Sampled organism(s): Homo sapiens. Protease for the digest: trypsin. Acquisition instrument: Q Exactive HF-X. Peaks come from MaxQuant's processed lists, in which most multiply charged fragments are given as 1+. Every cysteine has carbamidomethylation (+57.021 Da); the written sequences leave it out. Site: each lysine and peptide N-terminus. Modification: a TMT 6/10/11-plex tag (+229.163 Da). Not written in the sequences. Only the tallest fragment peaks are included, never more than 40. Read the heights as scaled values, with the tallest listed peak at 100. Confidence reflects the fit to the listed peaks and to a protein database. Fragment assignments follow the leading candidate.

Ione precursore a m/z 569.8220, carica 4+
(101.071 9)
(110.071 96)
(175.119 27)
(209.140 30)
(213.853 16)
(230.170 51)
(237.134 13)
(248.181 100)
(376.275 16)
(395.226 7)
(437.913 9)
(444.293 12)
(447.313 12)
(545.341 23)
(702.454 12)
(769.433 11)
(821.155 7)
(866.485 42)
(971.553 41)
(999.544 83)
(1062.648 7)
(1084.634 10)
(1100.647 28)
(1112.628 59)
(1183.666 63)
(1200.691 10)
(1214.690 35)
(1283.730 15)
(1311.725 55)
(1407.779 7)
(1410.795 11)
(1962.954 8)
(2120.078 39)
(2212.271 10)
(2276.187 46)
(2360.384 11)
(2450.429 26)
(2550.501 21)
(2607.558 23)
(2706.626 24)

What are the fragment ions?
y1 +R = 175.12; y4 +VVA = 444.29; y5 +T = 545.34; y7 +SH = 769.43; y8 +P = 866.49; b2 +KD = 702.45; b4 +CH = 999.54; b5 +L = 1112.63; b6 +A = 1183.67; b6³⁺ = 395.23; b7 +Q = 1311.73; b7³⁺ = 437.91; b8 +V = 1410.80; a4 = 971.55; a5 = 1084.63; a7 = 1283.73; Q immonium = 101.07; H immonium = 110.07; intact tag = 230.17

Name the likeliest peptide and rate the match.
KDCHLAQVPSHTVVAR, confident, 99%

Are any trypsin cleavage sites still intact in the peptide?
1 altogether: after K1.

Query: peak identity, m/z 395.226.
Peak at m/z 395.226, assigned b6³⁺: the first 6 residues (KDCHLA), charge 3+.

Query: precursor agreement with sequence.
Since the calculated m/z is 569.8229, the error works out to -1.6 ppm.

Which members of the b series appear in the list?
b2, b4, b5, b6, b7 and b8.